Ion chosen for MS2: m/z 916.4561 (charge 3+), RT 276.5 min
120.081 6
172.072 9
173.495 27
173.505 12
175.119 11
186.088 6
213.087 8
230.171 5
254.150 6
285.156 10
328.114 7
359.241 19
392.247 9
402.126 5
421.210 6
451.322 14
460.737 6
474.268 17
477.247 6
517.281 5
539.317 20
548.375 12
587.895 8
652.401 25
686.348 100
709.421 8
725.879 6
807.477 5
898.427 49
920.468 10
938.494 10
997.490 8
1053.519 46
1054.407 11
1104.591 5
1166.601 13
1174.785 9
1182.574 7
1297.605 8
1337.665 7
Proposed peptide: (+304.21)-SFLGNDDIGNLDGQVPDPDDLAR (prob. 99%)
Mods: a TMTpro tag on the N-terminus | Chemical formula: C111[13C]7H184N30[15N]2O43 | Error: +3.4 ppm | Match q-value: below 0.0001 | Protein: E3 SUMO-protein ligase RanBP2 (Ranbp2, Q9ERU9) | Organism: Mus musculus | Observed mass: 2746.346 Da | Order not fixed by the main ion series: N5-D6, G9-N10, G13-Q14, P16-D17, P18-D19, L21-A22
Ions assigned: 175.119 is y1, 359.241 is y3, 474.268 is y4, 686.348 is y6, 898.427 is y8, 997.490 is y9, 1182.574 is y11, 1297.605 is y12, 392.247 is b1, 539.317 is b2, 652.401 is b3, 709.421 is b4, 938.494 is b6, 1053.519 is b7, 1166.601 is b8, 1337.665 is b10, 172.072 is internal GN, 186.088 is internal GQ, 213.087 is internal PD, 285.156 is internal LGN, 328.114 is internal DPD, 402.126 is internal GNDD, 120.081 is imm F

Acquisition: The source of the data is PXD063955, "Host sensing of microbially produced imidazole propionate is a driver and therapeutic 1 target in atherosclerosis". The sample derives from Mus musculus. Protease used: trypsin. Instrument = Orbitrap Fusion; fragmentation = HCD.